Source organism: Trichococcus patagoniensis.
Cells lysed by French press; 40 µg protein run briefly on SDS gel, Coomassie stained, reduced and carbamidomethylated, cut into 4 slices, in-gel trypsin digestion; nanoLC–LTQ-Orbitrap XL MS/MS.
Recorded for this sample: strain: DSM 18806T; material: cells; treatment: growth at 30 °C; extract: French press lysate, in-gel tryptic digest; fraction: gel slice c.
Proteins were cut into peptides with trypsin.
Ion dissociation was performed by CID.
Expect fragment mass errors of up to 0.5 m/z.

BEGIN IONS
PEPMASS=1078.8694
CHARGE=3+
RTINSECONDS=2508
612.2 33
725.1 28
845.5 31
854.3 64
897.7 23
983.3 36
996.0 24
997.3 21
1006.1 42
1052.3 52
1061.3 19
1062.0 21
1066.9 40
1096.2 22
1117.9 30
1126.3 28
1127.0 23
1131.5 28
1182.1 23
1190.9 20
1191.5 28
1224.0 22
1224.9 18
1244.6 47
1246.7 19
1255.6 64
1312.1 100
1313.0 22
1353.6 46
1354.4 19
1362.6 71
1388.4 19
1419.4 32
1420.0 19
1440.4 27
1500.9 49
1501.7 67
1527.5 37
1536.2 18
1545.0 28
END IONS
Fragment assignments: 1312.1 is b(24) 2+, 1362.6 is b(25) 2+, 1501.7 is b(27) 2+, 1255.6 is b(23) 2+, 854.3 is y(7), 1052.3 is y(19) 2+, 1244.6 is b(11), 1353.6 is y(11), 1006.1 is b(19) 2+, 1527.5 is y(13), 983.3 is y(8), 612.2 is y(5), 1419.4 is b(26) 2+, 845.5 is b(16)-H2O 2+, 1117.9 is b(21)-NH3 2+ or b(21)-H2O 2+, 725.1 is y(6), 1545.0 is b(28) 2+, 1131.5 is b(10), 1191.5 is b(22) 2+, 1126.3 is b(21) 2+, 1440.4 is y(12), 996.0 is y(18) 2+, 897.7 is b(17) 2+, 1182.1 is b(22)-H2O 2+, 1096.2 is y(9), 1061.3 is b(20)-NH3 2+ or b(20)-H2O 2+, 1246.7 is b(23)-H2O 2+
Peptide call: FALENGM[Oxidation]RPVIGTTGFSSEQLEELTNYSK - almost certain
Modified residues: oxidation on M7
Calculated mass: 3233.5551 Da
Precursor mass error: +9.7 ppm
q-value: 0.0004
Organism: Trichococcus patagoniensis
Order not fixed by the main ion series: F1-V10, G12-F16